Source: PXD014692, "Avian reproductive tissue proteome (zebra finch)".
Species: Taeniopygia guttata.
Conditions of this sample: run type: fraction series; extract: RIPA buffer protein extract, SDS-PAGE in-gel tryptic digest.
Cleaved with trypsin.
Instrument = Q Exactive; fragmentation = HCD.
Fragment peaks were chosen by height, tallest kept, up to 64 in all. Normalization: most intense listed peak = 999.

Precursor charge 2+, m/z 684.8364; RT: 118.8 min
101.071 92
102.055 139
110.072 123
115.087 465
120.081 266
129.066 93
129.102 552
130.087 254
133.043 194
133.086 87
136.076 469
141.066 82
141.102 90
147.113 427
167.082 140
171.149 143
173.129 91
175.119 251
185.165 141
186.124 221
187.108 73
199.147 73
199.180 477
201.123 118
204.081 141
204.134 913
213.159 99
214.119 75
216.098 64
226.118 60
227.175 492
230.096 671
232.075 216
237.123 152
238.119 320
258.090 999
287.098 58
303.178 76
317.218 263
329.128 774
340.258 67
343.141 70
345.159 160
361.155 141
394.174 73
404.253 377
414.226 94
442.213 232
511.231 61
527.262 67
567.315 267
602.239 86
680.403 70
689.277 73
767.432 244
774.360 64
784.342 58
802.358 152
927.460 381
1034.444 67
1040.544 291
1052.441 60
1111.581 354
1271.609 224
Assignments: 147.113 y(1) +K, 204.134 y(2) +G, 317.218 y(3) +I, 404.253 y(4) +S, 567.315 y(5) +Y, 680.403 y(6) +L, 767.432 y(7) +S, 927.460 y(8) +C(cam), 1040.544 y(9) +L, 1111.581 y(10) +A, 1271.609 y(11) +C(cam), 258.090 b(2) +PC(cam), 329.128 b(3) +A, 442.213 b(4) +L, 602.239 b(5) +C(cam), 689.277 b(6) +S, 802.358 b(7) +L, 129.102 y(1)-18, 130.087 y(1)-17, 186.124 y(2)-18, 187.108 y(2)-17, 784.342 b(7)-18, 1034.444 b(9)-18, 230.096 a(2), 774.360 a(7), 173.129 int SL-28, 201.123 int SL, 204.081 int C(cam)A-28, 232.075 int C(cam)A, 343.141 int LC(cam)S-18, 345.159 int C(cam)AL, 361.155 int LC(cam)S, 133.043 immonium C(cam), 136.076 immonium Y
First choice: PC(cam)ALC(cam)SLYSIGK
ID confidence: 99%
Formula: C59H97N15O18S2 | Precursor error: +0.4 ppm | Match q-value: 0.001